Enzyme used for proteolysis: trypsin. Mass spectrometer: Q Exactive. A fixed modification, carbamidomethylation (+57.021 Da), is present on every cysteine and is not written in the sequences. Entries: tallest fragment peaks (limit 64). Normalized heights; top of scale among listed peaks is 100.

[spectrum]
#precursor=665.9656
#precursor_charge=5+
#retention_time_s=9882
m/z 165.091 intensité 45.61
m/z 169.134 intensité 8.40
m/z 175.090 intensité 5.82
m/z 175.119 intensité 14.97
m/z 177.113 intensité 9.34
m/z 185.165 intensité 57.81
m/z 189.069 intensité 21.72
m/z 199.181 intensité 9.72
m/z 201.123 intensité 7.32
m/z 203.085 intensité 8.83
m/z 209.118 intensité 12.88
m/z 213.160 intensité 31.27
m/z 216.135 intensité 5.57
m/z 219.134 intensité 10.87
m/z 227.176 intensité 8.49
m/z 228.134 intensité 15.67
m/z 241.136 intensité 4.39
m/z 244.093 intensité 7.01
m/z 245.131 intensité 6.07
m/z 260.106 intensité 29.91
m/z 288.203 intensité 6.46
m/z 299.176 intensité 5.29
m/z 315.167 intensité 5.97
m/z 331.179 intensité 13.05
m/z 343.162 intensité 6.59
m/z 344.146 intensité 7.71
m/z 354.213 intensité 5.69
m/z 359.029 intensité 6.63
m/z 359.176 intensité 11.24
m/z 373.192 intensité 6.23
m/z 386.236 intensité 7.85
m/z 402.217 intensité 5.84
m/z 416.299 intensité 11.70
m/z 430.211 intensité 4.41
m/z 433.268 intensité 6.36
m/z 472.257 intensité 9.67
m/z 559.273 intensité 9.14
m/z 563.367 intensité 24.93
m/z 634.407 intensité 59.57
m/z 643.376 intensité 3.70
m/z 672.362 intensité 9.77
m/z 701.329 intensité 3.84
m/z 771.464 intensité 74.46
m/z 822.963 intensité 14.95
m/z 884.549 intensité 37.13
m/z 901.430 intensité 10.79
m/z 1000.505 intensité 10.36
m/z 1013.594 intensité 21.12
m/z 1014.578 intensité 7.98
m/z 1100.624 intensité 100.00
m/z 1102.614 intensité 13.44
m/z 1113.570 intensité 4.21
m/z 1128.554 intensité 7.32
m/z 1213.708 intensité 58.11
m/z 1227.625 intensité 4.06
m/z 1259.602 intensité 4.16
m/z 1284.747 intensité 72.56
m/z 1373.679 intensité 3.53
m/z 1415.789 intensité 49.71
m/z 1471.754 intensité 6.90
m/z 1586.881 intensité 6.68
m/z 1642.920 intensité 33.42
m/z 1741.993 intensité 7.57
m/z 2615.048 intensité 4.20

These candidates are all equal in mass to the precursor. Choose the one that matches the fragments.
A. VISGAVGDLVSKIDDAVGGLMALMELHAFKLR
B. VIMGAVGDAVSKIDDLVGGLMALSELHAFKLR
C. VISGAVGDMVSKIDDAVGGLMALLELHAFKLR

Which one? B, VIMGAVGDAVSKIDDLVGGLMALSELHAFKLR. b and y ions matched: 10 for A, 19 for B and 10 for C.

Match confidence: 99%
Fragment annotation: [(175.090, "MA-CO internal"), (175.119, "y1"), (185.165, "a2"), (189.069, "MG internal"), (201.123, "LS internal"), (203.085, "MA internal"), (213.160, "b2"), (216.135, "SK internal"), (228.134, "GAV internal"), (244.093, "GDA internal"), (245.131, "IM internal"), (260.106, "MGA internal"), (288.203, "y2"), (343.162, "AVGD internal"), (344.146, "IDD internal"), (359.176, "MGAV internal"), (373.192, "IMGA internal"), (386.236, "y6 2+"), (416.299, "y3"), (472.257, "b5"), (563.367, "y4"), (634.407, "y5"), (771.464, "y6"), (884.549, "y7"), (1000.505, "b11"), (1013.594, "y8"), (1100.624, "y9"), (1213.708, "y10"), (1284.747, "y11"), (1415.789, "y12"), (1471.754, "b15"), (1642.920, "y15"), (1741.993, "y16")]